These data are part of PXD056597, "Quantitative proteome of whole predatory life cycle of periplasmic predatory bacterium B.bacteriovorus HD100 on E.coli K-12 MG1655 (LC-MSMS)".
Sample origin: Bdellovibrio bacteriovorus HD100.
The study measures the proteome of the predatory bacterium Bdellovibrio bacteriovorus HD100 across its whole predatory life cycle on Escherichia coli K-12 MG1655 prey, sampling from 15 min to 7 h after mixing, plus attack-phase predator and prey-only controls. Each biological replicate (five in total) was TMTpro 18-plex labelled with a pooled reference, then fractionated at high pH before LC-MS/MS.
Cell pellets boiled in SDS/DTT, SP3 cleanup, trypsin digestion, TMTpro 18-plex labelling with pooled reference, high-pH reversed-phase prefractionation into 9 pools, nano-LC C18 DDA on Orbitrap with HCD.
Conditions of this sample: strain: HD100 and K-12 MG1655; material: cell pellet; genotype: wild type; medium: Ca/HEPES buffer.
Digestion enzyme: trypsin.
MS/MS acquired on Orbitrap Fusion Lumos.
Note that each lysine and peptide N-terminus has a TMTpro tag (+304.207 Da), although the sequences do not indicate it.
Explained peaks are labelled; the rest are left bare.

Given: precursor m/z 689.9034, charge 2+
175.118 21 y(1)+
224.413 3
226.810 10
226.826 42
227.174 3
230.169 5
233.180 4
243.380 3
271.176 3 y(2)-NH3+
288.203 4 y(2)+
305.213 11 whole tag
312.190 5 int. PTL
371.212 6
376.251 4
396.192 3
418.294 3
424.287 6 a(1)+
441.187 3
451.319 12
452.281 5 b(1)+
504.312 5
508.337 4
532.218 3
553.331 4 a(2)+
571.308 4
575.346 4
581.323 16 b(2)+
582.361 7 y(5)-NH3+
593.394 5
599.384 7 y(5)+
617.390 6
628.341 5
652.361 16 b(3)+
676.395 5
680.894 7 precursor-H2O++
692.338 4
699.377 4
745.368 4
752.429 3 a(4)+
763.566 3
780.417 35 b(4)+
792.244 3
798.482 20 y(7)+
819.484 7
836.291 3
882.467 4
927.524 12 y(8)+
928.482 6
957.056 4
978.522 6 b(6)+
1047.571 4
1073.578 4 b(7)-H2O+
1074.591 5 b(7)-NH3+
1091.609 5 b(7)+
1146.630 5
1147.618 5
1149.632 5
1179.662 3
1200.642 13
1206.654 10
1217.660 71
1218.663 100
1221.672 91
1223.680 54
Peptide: FEAQPTLLR, probability 0.99
Modified residues: only the fixed ones
Share of listed intensity explained: 27%
Backbone bonds with an ion: 7 of 8
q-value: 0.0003
Protein: Orotate phosphoribosyltransferase (pyrE, Q6MP84)
Organism: Bdellovibrio bacteriovorus
Residues whose order the peaks leave open: P5-T6